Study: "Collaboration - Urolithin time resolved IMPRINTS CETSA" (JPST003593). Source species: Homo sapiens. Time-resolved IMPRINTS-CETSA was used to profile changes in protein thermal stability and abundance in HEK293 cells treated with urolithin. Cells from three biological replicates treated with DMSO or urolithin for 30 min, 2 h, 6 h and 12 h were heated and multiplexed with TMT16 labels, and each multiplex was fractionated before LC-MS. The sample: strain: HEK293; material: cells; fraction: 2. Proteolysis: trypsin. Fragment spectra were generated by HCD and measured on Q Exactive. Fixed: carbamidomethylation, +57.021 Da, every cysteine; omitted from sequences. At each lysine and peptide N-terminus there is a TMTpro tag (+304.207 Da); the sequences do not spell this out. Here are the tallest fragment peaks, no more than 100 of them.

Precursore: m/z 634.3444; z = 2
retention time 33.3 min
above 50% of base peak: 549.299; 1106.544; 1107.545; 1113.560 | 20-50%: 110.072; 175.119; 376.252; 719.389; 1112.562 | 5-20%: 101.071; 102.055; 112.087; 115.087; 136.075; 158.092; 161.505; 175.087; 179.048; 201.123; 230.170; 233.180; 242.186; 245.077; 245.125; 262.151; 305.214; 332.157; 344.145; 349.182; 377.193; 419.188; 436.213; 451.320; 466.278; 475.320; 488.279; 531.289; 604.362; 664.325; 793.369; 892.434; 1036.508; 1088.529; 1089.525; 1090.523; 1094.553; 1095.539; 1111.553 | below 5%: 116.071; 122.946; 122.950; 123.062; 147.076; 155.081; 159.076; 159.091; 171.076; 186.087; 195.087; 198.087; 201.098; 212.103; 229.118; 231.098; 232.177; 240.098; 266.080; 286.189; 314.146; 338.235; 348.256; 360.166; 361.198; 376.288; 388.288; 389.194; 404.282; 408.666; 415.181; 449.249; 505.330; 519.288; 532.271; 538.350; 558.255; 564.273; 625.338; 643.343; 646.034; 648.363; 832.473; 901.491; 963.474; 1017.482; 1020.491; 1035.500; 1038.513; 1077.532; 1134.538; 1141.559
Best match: AVEDISSSR
P(correct): 99%
Modifications: only the fixed ones
Theoretical neutral mass: 1266.6740 Da
Precursor mass error: +0.2 ppm
Backbone bonds with an ion: 8 of 8
Source protein: Baculoviral IAP repeat-containing protein 2 (BIRC2, Q13490)
Position in protein: 165-173
Neutral mass: 1266.674 Da
Interpreted peaks: [(175.12, "y1"), (262.15, "y2"), (349.18, "y3"), (436.21, "y4"), (549.30, "y5"), (664.33, "y6"), (793.37, "y7"), (892.43, "y8"), (376.25, "b1"), (475.32, "b2"), (604.36, "b3"), (719.39, "b4"), (832.47, "b5"), (158.09, "y1-NH3"), (245.13, "y2-NH3"), (332.16, "y3-NH3"), (419.19, "y4-NH3"), (531.29, "y5-H2O"), (532.27, "y5-NH3"), (901.49, "b6-H2O"), (348.26, "a1"), (625.34, "p-H2O++"), (344.15, "int(VED)"), (102.06, "immonium E"), (112.09, "immonium R-NH3"), (305.21, "cleaved tag")]